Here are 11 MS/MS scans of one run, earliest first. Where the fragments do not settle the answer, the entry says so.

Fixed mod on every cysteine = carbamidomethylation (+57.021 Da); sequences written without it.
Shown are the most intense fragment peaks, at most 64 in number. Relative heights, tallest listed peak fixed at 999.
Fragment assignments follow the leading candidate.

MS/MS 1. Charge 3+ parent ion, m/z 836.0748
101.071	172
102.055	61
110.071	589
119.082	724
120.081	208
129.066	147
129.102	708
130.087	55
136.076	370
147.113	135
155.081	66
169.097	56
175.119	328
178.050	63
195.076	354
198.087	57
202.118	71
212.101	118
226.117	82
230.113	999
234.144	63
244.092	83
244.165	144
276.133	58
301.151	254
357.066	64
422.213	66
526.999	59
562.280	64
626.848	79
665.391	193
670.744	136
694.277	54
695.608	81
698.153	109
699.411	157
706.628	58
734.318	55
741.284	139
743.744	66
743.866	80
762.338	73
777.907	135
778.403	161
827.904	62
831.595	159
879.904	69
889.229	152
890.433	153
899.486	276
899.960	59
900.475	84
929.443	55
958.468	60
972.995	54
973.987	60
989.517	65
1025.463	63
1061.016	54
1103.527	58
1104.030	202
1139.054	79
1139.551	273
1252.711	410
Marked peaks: 101.07 -> immonium Q, 102.06 -> immonium E, 120.08 -> immonium F, 129.10 -> y1-H2O+, 130.09 -> y1-NH3+, 147.11 -> y1+, 202.12 -> a2+, 212.10 -> b2-H2O+, 226.12 -> PAG internal, 230.11 -> b2+, 244.17 -> y2+, 301.15 -> b3+, 626.85 -> y12++, 699.41 -> y6+, 777.91 -> y15++, 778.40 -> y15++ 13C, 899.49 -> y8+, 973.00 -> y18++, 1103.53 -> y21++, 1139.05 -> y22++, 1252.71 -> y12+
Sequence: TQASSSFQDSSQPAGKAEGIREPK
Certainty: probable
Not ruled out: none
Formula: C104H168N32O40
Cleavages seen: 9 of 23

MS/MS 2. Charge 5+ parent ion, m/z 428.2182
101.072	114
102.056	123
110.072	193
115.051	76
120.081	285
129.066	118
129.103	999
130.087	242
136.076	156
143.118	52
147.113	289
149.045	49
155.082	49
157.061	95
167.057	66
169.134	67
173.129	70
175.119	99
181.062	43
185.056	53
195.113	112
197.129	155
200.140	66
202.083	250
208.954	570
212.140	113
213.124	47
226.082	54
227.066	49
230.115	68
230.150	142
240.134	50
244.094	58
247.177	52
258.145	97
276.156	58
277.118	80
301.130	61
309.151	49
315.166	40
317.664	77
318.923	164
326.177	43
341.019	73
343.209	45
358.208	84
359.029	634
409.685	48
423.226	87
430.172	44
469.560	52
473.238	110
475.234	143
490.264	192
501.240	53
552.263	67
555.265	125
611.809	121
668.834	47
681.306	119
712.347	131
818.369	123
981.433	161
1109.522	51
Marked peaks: 101.07 -> immonium Q, 102.06 -> immonium E, 110.07 -> immonium H, 120.08 -> immonium F, 129.10 -> y1-H2O+, 130.09 -> y1-NH3+, 136.08 -> immonium Y, 147.11 -> y1+, 212.14 -> b2-H2O+, 213.12 -> b2-NH3+, 230.15 -> b2+, 258.15 -> y2-H2O+, 276.16 -> y2+, 315.17 -> ISN internal, 358.21 -> b3+, 409.69 -> y6++, 423.23 -> y3+, 430.17 -> YHE internal, 473.24 -> b4+, 475.23 -> y11+++, 552.26 -> y4+, 555.27 -> y8++, 611.81 -> y9++, 668.83 -> y10++, 681.31 -> y5+, 712.35 -> y11++, 818.37 -> y6+, 981.43 -> y7+, 1109.52 -> y8+
Sequence: KTQDQISNIKYHEEFEK
Certainty: confident
Not ruled out: none
Formula: C94H145N25O32
Cleavages seen: 14 of 16

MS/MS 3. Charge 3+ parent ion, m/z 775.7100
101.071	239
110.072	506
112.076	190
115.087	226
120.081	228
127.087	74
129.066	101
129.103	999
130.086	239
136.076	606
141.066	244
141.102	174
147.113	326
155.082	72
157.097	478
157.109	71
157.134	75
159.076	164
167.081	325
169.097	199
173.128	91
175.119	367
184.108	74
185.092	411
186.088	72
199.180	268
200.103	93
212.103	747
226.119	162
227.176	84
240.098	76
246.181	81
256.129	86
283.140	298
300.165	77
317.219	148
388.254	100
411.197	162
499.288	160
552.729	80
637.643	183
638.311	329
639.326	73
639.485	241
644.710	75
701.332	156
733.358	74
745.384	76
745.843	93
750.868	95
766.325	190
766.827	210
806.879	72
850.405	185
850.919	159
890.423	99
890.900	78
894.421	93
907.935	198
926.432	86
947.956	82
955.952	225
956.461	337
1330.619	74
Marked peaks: 101.07 -> immonium Q, 110.07 -> immonium H, 129.10 -> y1-H2O+, 130.09 -> y1-NH3+, 141.07 -> b2-H2O+, 147.11 -> y1+, 159.08 -> b2+, 212.10 -> b3-H2O+, 246.18 -> y2+, 256.13 -> SAP internal, 283.14 -> PNA internal, 317.22 -> y3+, 388.25 -> y4+, 411.20 -> PNAQ internal, 499.29 -> y5-H2O+, 701.33 -> y12++, 750.87 -> y13++, 850.41 -> y15++, 955.95 -> y17++, 956.46 -> y17++ 13C, 1330.62 -> y11+
Sequence: ASAPSPNAQVACDHCLKEAAVK picked at isotope +1
Certainty: likely
Not ruled out: ASAPSPN(deam)AQVACDHCLKEAAVK (unlikely)
The 1 Da shift has two readings: isotope or deamidation.

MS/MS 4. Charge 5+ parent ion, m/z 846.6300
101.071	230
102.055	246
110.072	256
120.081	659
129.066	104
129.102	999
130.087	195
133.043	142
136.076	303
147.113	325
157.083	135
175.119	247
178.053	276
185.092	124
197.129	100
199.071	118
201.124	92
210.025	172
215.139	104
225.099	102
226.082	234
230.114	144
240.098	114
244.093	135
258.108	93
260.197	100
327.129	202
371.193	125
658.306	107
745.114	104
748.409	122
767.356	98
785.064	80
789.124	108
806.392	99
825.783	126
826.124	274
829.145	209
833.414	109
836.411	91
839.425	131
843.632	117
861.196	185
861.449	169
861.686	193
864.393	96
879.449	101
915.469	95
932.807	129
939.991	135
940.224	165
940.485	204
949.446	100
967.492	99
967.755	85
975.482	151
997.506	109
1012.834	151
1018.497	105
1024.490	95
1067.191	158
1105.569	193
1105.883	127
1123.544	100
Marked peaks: 101.07 -> immonium Q, 102.06 -> a1+, 110.07 -> immonium H, 120.08 -> immonium F, 129.10 -> y1-H2O+, 130.09 -> y1-NH3+, 133.04 -> immonium C(cam), 147.11 -> y1+, 226.08 -> b2-H2O+, 244.09 -> b2+, 260.20 -> y2+, 327.13 -> b3-H2O+, 825.78 -> y22+++, 826.12 -> y22+++ 13C, 975.48 -> y25+++, 1067.19 -> y27+++
Sequence: ENTQ(deam)TTIKLFQECCPHSTDRVVLIGGKPDRVVECIK
Certainty: unlikely
Not ruled out: ENTQTTIKLFQECCPHSTDRVVLIGGKPDRVVECIK picked at isotope +1 (unlikely); ENTQTTIKLFQ(deam)ECCPHSTDRVVLIGGKPDRVVECIK (unlikely)

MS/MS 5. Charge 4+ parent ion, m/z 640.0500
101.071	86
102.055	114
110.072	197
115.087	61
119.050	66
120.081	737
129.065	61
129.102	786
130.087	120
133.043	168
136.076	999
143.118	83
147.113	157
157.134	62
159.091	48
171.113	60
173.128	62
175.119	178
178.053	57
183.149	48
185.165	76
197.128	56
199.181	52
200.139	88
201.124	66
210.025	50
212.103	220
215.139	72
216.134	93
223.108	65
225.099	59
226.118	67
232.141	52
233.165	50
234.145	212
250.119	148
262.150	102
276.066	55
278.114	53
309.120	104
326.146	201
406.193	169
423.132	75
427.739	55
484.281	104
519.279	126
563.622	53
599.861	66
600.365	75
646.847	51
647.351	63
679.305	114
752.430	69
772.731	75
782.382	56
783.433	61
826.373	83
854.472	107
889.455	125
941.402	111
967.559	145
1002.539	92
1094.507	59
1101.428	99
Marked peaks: 120.08 -> immonium F, 129.10 -> y1-H2O+, 130.09 -> y1-NH3+, 133.04 -> immonium C(cam), 136.08 -> immonium Y, 143.12 -> GL-CO internal, 147.11 -> y1+, 171.11 -> GL internal, 212.10 -> PN internal, 216.13 -> b2+, 234.15 -> y2+, 276.07 -> CD internal, 406.19 -> y4+, 423.13 -> CDF internal, 427.74 -> b9++, 484.28 -> b10++, 519.28 -> y5+, 647.35 -> b13++, 679.31 -> y6+, 783.43 -> b8+, 826.37 -> y7+, 854.47 -> b9+, 941.40 -> y8+, 967.56 -> b10+, 1101.43 -> y9+
Sequence: SKKGPDGLALPNN(deam)YCDFCLGDSK
Certainty: unlikely
Not ruled out: SKKGPDGLALPNNYCDFCLGDSK picked at isotope +1 (unlikely); SKKGPDGLALPN(deam)NYCDFCLGDSK (unlikely)

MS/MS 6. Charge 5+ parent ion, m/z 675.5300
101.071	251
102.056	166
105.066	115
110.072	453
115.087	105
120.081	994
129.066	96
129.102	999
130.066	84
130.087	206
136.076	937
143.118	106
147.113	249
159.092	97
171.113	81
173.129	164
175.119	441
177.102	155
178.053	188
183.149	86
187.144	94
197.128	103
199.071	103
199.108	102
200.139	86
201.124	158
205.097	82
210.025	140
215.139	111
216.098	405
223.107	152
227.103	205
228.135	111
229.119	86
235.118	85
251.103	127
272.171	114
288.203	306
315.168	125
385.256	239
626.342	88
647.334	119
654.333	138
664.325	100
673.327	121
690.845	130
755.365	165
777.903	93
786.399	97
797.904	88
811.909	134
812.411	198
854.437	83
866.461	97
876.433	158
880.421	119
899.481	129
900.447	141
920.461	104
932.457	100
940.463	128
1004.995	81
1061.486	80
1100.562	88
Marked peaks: 101.07 -> immonium Q, 102.06 -> immonium E, 110.07 -> immonium H, 120.08 -> immonium F, 136.08 -> immonium Y, 175.12 -> y1+, 315.17 -> y5-NH3++, 385.26 -> y3-NH3+, 626.34 -> a6+, 647.33 -> y10++, 654.33 -> b6+, 690.85 -> y11++, 755.37 -> y12++, 811.91 -> b15++, 812.41 -> b15++ 13C, 876.43 -> y14++, 880.42 -> b8+, 940.46 -> y15++, 1005.00 -> y16++
Sequence: HKGSPFPEVAESVQ(deam)QELESYRAQEDEVKR
Certainty: likely
Not ruled out: HKGSPFPEVAESVQQELESYRAQEDEVKR picked at isotope +1 (unlikely); HKGSPFPEVAESVQQ(deam)ELESYRAQEDEVKR (unlikely)

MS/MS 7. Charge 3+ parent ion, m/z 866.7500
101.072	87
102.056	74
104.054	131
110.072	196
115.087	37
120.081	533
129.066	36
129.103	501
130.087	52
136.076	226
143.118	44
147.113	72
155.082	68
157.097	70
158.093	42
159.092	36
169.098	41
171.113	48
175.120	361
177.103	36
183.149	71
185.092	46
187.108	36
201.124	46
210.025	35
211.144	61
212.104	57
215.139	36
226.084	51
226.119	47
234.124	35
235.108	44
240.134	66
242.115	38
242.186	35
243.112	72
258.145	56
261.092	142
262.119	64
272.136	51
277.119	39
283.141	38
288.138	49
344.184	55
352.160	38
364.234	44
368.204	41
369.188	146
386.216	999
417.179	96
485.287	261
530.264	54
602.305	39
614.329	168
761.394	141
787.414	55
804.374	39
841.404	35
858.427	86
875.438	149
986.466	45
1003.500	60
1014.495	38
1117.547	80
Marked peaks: 101.07 -> immonium Q, 102.06 -> immonium E, 104.05 -> immonium M, 120.08 -> immonium F, 129.10 -> a2+, 157.10 -> b2+, 158.09 -> y1-NH3+, 169.10 -> SV-H2O internal, 175.12 -> y1+, 187.11 -> SV internal, 212.10 -> PN internal, 234.12 -> FN-CO internal, 240.13 -> KE-H2O internal, 242.19 -> IK internal, 258.15 -> KE internal, 261.09 -> ME internal, 262.12 -> FN internal, 272.14 -> y2-NH3+, 277.12 -> FE internal, 288.14 -> b3+, 368.20 -> y3-H2O+, 369.19 -> y3-NH3+, 386.22 -> y3+, 417.18 -> b4+, 485.29 -> y4+, 530.26 -> b5+, 614.33 -> y5+, 761.39 -> y6+, 787.41 -> b7+, 841.40 -> b8-NH3+, 858.43 -> b8+, 875.44 -> y7+, 986.47 -> y8-NH3+, 1003.50 -> y8+, 1014.50 -> b10-H2O+, 1117.55 -> y9+
Sequence: GVMEIKEASSVSDFNQNFEVPNR picked at isotope +1
Certainty: probable
Not ruled out: none
Formula: C111H173N31O39S
Cleavages seen: 14 of 22

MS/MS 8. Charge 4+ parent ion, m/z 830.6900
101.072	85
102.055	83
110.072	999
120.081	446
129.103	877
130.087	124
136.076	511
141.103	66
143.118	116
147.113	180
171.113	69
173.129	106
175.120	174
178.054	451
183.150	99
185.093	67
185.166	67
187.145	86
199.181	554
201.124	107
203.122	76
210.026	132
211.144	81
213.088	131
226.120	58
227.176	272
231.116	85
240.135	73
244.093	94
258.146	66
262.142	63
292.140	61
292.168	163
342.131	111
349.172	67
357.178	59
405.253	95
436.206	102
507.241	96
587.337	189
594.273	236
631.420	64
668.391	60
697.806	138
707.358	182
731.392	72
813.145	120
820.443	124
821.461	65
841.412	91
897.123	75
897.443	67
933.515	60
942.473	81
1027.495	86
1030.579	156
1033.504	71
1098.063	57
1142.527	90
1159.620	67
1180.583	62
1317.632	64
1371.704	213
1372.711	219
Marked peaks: 102.06 -> immonium E, 110.07 -> immonium H, 120.08 -> immonium F, 129.10 -> y1-H2O+, 130.09 -> y1-NH3+, 136.08 -> immonium Y, 143.12 -> VA-CO internal, 147.11 -> y1+, 171.11 -> VA internal, 173.13 -> SI-CO internal, 183.15 -> LP-CO internal, 185.09 -> PD-CO internal, 199.18 -> a2+, 201.12 -> SI internal, 211.14 -> LP internal, 213.09 -> PD internal, 227.18 -> b2+, 240.14 -> GSI-H2O internal, 244.09 -> NE internal, 258.15 -> GSI internal, 262.14 -> y2+, 292.14 -> PGH internal, 292.17 -> YK internal, 342.13 -> PDE internal, 349.17 -> y3+, 357.18 -> INE internal, 405.25 -> LYK internal, 436.21 -> y4+, 507.24 -> y5+, 594.27 -> y6+, 631.42 -> b5+, 707.36 -> y7+, 820.44 -> y8+, 1030.58 -> y10+, 1159.62 -> y11+, 1371.70 -> y13+, 1372.71 -> y13+ 13C
Sequence: ILYKLPGHAGSINEVAFHPDEPIIISASSDK picked at isotope +1
Certainty: probable
Not ruled out: none
Formula: C151H236N38O46
Cleavages seen: 13 of 30

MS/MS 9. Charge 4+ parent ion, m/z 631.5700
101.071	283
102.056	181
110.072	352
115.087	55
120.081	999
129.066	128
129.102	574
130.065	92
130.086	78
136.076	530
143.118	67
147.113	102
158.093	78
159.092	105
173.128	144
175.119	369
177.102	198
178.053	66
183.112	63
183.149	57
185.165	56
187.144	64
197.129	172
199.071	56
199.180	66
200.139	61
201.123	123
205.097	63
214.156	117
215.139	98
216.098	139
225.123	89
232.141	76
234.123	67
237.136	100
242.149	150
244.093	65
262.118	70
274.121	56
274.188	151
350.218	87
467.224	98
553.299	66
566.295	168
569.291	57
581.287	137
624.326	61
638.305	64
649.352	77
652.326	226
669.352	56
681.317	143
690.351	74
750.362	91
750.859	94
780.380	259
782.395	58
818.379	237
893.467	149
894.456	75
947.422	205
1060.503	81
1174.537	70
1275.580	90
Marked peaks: 101.07 -> immonium Q, 102.06 -> immonium E, 110.07 -> immonium H, 136.08 -> immonium Y, 158.09 -> y1-NH3+, 175.12 -> y1+, 237.14 -> b2+, 350.22 -> b3+, 467.22 -> y3+, 566.30 -> y4+, 581.29 -> b5+, 624.33 -> a6+, 638.31 -> y10++, 652.33 -> b6+, 681.32 -> y5+, 750.36 -> y12-H2O++, 750.86 -> y12-NH3++, 780.38 -> b7+, 818.38 -> y6+, 893.47 -> b8+, 947.42 -> y7+, 1060.50 -> y8+, 1174.54 -> y9+, 1275.58 -> y10+
Sequence: VHLCAAQLLQ(deam)LTNLEHDVYER
Certainty: likely
Not ruled out: VHLCAAQLLQLTNLEHDVYER picked at isotope +1 (unlikely)
The 1 Da shift has two readings: isotope or deamidation.

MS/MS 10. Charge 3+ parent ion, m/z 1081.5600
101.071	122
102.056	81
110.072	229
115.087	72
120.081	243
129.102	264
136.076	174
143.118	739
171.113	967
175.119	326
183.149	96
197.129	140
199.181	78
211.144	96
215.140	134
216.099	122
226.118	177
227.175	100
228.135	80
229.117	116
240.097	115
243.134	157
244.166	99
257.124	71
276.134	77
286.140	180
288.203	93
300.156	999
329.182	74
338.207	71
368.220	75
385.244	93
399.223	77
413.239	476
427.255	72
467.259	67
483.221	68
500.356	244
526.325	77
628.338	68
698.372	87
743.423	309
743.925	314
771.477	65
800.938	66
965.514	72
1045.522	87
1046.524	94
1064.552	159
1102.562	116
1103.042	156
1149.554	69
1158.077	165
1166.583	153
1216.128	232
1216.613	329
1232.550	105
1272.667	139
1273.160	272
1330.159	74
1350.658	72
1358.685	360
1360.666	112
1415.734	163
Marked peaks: 101.07 -> immonium Q, 102.06 -> immonium E, 143.12 -> a2+, 171.11 -> b2+, 175.12 -> y1+, 199.18 -> LL-CO internal, 215.14 -> EL-CO internal, 216.10 -> SQ internal, 227.18 -> LL internal, 228.14 -> VQ internal, 229.12 -> VE internal, 243.13 -> EL internal, 286.14 -> LGD internal, 288.20 -> y2+, 300.16 -> b3+, 329.18 -> SQI internal, 385.24 -> a4+, 399.22 -> LLGD internal, 413.24 -> b4+, 500.36 -> y4+, 526.33 -> b5+, 698.37 -> b7+, 743.42 -> y12++, 743.93 -> y12++ 13C, 771.48 -> y6+, 800.94 -> y13++, 965.51 -> y16++, 1045.52 -> y17++, 1102.56 -> y18++, 1158.08 -> y19-NH3++, 1166.58 -> y19++, 1216.13 -> y20++, 1272.67 -> y21++, 1273.16 -> y21++ 13C, 1358.69 -> y23++
Sequence: AVELLGDIVQNCSLEDSQIEKERDVILR picked at isotope +1
Certainty: probable
Not ruled out: none
Formula: C137H233N39O49S
Cleavages seen: 16 of 27

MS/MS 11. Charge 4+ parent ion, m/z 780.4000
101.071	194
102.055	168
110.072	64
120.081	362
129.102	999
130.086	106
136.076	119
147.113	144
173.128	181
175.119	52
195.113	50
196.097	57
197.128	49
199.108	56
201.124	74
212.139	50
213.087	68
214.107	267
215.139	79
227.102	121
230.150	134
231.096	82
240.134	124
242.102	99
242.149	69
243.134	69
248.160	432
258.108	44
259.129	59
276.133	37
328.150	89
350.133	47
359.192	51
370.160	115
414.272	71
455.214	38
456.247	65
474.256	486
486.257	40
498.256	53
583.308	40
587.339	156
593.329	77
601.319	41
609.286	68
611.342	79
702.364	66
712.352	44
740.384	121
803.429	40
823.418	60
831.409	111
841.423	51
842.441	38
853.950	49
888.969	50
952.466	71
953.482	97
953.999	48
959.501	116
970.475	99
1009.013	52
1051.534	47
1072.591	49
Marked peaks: 101.07 -> immonium Q, 102.06 -> a1+, 120.08 -> immonium F, 129.10 -> y1-H2O+, 130.09 -> y1-NH3+, 147.11 -> y1+, 199.11 -> PE-CO internal, 213.09 -> ET-H2O internal, 215.14 -> a2+, 227.10 -> PE internal, 230.15 -> y2-H2O+, 231.10 -> ET internal, 242.15 -> IQ internal, 243.13 -> b2+, 248.16 -> y2+, 258.11 -> QE internal, 328.15 -> PET internal, 359.19 -> y3-H2O+, 455.21 -> EDIP internal, 456.25 -> y4-H2O+, 474.26 -> y4+, 486.26 -> b8++, 587.34 -> y5+, 601.32 -> y10++, 702.36 -> y6+, 803.43 -> y13++, 831.41 -> y7+, 853.95 -> y14++, 953.48 -> b8-H2O+, 959.50 -> y8+, 1009.01 -> y17-H2O++, 1072.59 -> y9+
Sequence: EIQKLETELQEATKEFQ(deam)IKEDIPETK
Certainty: likely
Not ruled out: none

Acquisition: Sample organism: Homo sapiens. Recorded for this sample: material: peripheral blood mononuclear cells; treatment: inflammatory stimulation plus dexamethasone; extract: nuclear proteins; method: Q Exactive LC-MS/MS. Cleavage enzyme: trypsin. Fragmentation was done with HCD.